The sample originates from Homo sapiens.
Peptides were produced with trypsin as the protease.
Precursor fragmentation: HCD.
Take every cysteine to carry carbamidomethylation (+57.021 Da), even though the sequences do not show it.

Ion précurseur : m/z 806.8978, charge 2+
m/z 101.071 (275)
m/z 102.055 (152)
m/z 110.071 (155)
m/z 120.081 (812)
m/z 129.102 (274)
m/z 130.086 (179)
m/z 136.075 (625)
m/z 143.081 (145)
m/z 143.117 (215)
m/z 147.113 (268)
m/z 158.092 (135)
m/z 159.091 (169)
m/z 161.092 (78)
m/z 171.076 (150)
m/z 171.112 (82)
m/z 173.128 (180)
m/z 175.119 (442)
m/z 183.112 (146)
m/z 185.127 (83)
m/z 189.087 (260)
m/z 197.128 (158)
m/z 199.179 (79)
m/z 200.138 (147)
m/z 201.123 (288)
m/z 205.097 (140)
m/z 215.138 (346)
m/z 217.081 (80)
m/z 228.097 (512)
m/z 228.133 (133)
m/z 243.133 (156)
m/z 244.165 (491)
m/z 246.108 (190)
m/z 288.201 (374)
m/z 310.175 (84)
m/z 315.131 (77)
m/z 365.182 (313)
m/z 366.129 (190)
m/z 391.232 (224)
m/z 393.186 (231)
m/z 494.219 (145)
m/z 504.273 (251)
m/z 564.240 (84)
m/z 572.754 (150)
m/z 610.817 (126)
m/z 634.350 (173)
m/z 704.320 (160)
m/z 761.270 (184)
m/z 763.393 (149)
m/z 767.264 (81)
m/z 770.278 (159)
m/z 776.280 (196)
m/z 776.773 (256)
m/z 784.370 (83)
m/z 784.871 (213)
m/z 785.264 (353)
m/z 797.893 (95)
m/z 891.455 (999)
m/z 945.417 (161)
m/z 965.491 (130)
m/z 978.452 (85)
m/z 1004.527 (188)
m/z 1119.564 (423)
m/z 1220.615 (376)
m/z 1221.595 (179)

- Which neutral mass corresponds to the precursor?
  Subtract 1.00728 from the m/z and multiply the result by 2: 1611.781 Da.

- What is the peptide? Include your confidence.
  STGFTN(deam)LGAEGSVFPK 0.99

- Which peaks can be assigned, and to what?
  102.055 E immonium
120.081 F immonium
129.102 y_1-H2O
130.086 y_1-NH3
143.117 LG-CO internal
147.113 y_1
161.092 a_2
171.076 b_2-H2O
171.112 LG internal
189.087 b_2
205.097 GF internal
217.081 TN(deam) internal
228.097 b_3-H2O
244.165 y_2
246.108 b_3
315.131 GAEG internal
391.232 y_3
494.219 b_5
610.817 y_12(2+)
634.350 y_6
704.320 b_7-H2O
763.393 y_7
797.893 parent-H2O(2+)
891.455 y_9
1004.527 y_10
1119.564 y_11
1220.615 y_12

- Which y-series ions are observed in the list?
  y1, y2, y3, y6, y7, y9, y10, y11 and y12.